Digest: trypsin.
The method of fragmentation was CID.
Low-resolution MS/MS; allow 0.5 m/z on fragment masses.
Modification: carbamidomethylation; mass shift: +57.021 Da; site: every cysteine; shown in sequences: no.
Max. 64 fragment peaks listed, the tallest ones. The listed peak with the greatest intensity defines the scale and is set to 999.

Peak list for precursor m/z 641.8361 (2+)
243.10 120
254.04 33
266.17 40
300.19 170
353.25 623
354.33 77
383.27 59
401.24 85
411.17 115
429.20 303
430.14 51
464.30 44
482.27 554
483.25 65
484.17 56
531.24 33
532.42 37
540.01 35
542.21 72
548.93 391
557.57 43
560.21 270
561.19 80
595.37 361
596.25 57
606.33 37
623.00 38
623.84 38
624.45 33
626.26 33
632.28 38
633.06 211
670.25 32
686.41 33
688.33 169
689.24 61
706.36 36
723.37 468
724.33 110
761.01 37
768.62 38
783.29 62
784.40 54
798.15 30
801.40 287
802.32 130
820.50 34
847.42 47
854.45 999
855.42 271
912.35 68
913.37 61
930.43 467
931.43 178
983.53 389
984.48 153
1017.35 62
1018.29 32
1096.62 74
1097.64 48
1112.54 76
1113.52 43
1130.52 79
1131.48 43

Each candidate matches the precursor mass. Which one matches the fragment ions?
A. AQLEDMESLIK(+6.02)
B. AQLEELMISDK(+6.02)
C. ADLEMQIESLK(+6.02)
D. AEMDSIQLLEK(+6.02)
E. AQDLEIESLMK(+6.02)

C (ADLEMQIESLK(+6.02)). Per candidate, the matched b and y ions number 8 for A, 4 for B, 18 for C, 3 for D and 7 for E.

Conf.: high, 99%
Peak assignments:
266.17  y2
300.19  b3
353.25  y3
354.33  y3 M+1
401.24  a4
411.17  b4-H2O
429.20  b4
430.14  b4 M+1
464.30  y4-H2O
482.27  y4
483.25  y4 M+1
542.21  b5-H2O
548.93  y9++
560.21  b5
561.19  b5 M+1
595.37  y5
596.25  y5 M+1
606.33  y10++
633.06  prec-H2O++
670.25  b6-H2O
688.33  b6
689.24  b6 M+1
706.36  y6-NH3
723.37  y6
724.33  y6 M+1
783.29  b7-H2O
801.40  b7
802.32  b7 M+1
854.45  y7
855.42  y7 M+1
912.35  b8-H2O
930.43  b8
931.43  b8 M+1
983.53  y8
984.48  y8 M+1
1017.35  b9
1018.29  b9 M+1
1096.62  y9
1097.64  y9 M+1
1112.54  b10-H2O
1130.52  b10
1131.48  b10 M+1